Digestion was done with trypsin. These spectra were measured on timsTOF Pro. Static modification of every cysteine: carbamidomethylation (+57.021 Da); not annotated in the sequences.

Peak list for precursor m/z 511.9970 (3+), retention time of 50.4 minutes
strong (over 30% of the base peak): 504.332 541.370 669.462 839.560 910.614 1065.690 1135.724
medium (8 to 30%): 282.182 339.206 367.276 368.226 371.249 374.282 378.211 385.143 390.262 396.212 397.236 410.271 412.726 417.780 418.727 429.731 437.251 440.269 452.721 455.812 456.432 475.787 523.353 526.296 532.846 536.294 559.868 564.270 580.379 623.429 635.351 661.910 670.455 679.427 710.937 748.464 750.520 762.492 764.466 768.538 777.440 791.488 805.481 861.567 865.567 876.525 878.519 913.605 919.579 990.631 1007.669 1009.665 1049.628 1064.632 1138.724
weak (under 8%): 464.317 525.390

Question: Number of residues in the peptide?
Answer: Number of residues: 16.

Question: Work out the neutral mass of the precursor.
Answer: Evaluating 3 × (m/z − 1.00728) gives 1532.969 Da.

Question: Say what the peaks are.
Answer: 839.56 is y8, 541.37 is y5, 1135.72 is y12, 669.46 is y6, 910.61 is y9, 504.33 is y10++, 768.54 is y7, 1007.67 is y10, 282.18 is b3-H2O, 990.63 is y10-NH3, 532.85 is y11++, 710.94 is y15++, 339.21 is internal PAAV, 455.81 is y9++

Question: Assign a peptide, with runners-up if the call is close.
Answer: LVSVAGPAAVKPAIIK, probability 99%